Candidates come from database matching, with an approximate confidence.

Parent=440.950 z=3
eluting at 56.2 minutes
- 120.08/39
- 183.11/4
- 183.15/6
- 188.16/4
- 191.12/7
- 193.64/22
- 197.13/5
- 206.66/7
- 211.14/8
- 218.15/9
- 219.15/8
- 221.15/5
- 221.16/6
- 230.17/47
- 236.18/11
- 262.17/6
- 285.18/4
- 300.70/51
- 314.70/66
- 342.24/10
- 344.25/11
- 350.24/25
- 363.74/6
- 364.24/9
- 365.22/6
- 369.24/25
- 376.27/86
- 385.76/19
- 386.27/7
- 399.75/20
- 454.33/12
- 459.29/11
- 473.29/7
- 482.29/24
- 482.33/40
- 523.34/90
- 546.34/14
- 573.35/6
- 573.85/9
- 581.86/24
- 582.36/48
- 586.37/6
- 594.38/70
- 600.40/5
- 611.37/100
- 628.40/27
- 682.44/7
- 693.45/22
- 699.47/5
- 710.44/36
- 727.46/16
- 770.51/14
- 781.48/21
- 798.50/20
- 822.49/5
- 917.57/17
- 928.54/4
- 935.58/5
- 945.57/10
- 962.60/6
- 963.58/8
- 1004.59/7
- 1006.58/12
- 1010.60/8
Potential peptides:
- (tmt)-RLEVAFK(tmt) (almost certain, 99%)
PTMs: a TMT 6/10/11-plex tag on the N-terminus and a TMT 6/10/11-plex tag on K7
Calculated monoisotopic mass: 1319.8331 Da
Explained intensity: 65%
Bond coverage: 6 of 6
Precursor neutral mass: 1319.828 Da
Residues the ladder does not order: none
Fragment matches: b3-NH3 (611.37), y2 (523.34), y1 (376.27), y3 (594.38), b3++ (314.70), whole tag (230.17), b2-NH3 (482.33), Imm-F (120.08), b4-NH3 (710.44), b3 (628.40), y4 (693.45), b1++ (193.64), b5-NH3 (781.48), b5 (798.50), b5++ (399.75), a6 (917.57), b4 (727.46), a5 (770.51), b6 (945.57), b4++ (364.24), b1 (386.27), b6++ (473.29), y2++ (262.17), y5 (822.49), a4 (699.47), y6 (935.58), a3 (600.40), b6-NH3 (928.54)

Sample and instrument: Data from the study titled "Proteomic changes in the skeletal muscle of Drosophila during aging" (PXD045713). This one is from Drosophila melanogaster. Experimental condition: run type: fraction series; strain: w1118; material: thorax (skeletal muscle), male; mixed conditions: age 1 week and 8 weeks; fraction: 5. Proteolysis was carried out with trypsin. Measured on Orbitrap Fusion (HCD).